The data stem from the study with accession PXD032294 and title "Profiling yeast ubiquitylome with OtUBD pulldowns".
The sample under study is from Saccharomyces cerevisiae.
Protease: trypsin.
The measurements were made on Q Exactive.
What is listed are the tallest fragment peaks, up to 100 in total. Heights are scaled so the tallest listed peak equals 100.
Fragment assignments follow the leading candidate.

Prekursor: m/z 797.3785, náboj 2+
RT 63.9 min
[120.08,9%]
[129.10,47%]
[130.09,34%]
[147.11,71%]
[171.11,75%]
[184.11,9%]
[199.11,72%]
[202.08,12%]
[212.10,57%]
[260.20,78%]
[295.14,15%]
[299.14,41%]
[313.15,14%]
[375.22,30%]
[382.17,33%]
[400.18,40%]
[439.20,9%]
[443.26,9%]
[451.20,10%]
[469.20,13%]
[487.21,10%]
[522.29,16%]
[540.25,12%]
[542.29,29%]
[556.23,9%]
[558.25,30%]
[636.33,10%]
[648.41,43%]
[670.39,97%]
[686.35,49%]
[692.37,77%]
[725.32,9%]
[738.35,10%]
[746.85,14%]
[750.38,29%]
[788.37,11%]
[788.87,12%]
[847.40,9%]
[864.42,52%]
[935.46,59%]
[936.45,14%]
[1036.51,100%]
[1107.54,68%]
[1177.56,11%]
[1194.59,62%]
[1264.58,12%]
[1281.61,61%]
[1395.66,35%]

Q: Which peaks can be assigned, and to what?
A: [(147.11, "y1"), (260.20, "y2"), (375.22, "y3"), (522.29, "y4"), (636.33, "y5"), (750.38, "y6"), (864.42, "y7"), (935.46, "y8"), (1036.51, "y9"), (1107.54, "y10"), (1194.59, "y11"), (1281.61, "y12"), (1395.66, "y13"), (746.85, "y14++"), (199.11, "b2"), (313.15, "b3"), (400.18, "b4"), (487.21, "b5"), (558.25, "b6"), (129.10, "y1-H2O"), (130.09, "y1-NH3"), (847.40, "y7-NH3"), (1177.56, "y11-NH3"), (1264.58, "y12-NH3"), (738.35, "y14-NH3++"), (295.14, "b3-H2O"), (382.17, "b4-H2O"), (469.20, "b5-H2O"), (540.25, "b6-H2O"), (171.11, "a2"), (788.37, "p-H2O++"), (788.87, "p-NH3++"), (184.11, "internal-PN-CO"), (202.08, "internal-NS"), (212.10, "internal-PN"), (299.14, "internal-PNS"), (120.08, "F immonium")]

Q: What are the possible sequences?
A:
- TPNSSATANNNFDIK, 99%

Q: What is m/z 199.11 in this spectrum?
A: The m/z 199.11 peak is b2, meaning the first 2 residues (TP), charge 1+.